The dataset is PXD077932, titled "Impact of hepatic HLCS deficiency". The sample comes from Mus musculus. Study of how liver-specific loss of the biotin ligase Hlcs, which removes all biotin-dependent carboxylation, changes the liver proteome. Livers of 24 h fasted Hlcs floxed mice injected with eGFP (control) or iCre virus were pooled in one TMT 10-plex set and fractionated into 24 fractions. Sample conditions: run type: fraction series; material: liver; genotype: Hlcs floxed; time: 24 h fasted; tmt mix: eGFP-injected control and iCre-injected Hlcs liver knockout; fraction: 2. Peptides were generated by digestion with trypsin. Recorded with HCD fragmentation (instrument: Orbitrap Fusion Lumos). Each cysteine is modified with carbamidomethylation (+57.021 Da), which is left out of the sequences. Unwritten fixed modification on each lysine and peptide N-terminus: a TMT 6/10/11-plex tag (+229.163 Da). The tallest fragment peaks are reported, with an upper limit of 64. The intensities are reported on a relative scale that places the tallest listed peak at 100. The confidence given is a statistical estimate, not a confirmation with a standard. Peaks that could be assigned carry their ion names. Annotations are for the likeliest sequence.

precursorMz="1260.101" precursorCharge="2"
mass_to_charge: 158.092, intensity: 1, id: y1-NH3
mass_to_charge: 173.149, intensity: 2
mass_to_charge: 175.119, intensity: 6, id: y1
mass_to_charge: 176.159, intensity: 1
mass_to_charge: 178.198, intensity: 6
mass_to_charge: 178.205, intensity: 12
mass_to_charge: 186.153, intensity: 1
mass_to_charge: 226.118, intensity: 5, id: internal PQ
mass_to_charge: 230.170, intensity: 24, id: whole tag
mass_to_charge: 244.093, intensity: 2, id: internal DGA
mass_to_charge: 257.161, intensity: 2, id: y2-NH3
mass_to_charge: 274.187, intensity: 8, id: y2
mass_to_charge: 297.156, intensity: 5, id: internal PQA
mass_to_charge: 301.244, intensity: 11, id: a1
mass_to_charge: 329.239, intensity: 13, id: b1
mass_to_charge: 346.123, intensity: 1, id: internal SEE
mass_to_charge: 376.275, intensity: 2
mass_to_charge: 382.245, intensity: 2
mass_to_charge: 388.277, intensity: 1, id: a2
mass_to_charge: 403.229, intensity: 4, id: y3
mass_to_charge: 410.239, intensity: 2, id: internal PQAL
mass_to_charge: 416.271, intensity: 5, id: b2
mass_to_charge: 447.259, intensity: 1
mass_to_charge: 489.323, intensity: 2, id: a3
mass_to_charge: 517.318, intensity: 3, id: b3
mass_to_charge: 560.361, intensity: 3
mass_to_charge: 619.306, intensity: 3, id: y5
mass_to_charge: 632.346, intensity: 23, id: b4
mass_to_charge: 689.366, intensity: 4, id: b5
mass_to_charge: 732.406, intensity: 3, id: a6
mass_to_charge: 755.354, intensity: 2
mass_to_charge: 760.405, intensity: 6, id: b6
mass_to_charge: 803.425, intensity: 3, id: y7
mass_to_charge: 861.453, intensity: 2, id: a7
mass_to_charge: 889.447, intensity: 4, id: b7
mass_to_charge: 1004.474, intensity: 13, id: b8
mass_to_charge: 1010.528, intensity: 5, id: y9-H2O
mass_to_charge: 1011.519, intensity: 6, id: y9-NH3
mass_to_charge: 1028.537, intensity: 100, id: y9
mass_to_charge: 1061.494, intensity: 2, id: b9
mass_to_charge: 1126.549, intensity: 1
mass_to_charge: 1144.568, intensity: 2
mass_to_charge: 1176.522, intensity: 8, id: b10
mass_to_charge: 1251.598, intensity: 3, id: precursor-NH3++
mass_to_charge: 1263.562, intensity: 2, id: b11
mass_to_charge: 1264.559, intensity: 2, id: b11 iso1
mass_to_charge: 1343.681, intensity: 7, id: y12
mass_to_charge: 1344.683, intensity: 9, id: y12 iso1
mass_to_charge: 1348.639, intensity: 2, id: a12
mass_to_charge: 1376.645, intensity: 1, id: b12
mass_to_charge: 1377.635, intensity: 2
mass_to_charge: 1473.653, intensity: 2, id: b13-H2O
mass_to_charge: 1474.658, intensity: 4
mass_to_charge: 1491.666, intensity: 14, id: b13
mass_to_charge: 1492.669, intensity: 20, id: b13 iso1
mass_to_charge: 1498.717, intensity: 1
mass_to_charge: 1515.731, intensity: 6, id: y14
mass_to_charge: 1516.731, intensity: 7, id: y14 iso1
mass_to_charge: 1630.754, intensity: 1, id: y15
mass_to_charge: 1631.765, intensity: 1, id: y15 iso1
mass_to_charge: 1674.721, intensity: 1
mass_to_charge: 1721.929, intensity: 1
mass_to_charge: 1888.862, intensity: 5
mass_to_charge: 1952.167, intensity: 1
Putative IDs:
1. VSTDGAEDGDSLDPQALSEEVR: 0.99
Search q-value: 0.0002 | Source protein: Apolipoprotein A-V (Apoa5, Q8C7G5) | Protein positions: 258-279 | Species: Mus musculus